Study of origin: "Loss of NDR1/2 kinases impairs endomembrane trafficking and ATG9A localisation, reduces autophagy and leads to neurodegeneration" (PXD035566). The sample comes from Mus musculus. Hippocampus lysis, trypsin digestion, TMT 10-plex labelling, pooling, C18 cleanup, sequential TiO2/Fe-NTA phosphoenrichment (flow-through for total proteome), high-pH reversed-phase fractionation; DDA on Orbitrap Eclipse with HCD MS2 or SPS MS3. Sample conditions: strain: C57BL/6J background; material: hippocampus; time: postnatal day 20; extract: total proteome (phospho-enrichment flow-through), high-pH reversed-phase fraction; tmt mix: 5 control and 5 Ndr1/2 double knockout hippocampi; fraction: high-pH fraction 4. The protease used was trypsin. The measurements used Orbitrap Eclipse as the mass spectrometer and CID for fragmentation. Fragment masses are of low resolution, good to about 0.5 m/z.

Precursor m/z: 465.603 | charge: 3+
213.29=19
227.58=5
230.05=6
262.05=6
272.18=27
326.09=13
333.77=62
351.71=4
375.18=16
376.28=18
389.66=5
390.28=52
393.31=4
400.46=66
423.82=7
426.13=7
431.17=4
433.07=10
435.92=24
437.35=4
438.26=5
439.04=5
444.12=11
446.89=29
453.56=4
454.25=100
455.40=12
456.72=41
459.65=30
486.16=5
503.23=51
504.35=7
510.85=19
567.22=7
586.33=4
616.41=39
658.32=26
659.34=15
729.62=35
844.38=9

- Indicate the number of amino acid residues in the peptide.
  Residues: 10.

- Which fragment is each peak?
  y(2) +SR at 262.05, y(3) +L at 375.18, y(4) +Q at 503.23, y(5) +L at 616.41, y(6) +L at 729.62, y(7) +D at 844.38, b(2) +[TMT6plex]-SH at 454.25, b(2)^2 at 227.58, b(4)^2 +PD at 333.77, b(5)^2 +L at 390.28, b(6)^2 +L at 446.89, b(7)^2 +Q at 510.85, b(8)^2 +L at 567.22, y(4)-NH3 at 486.16, p-H2O^3 at 459.65, b(2) 13C at 455.40, y(4) 13C at 504.35

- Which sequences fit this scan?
  [TMT6plex]-SHPDLLQLSR, high, 99%

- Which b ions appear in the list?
  b2, b4, b5, b6, b7 and b8.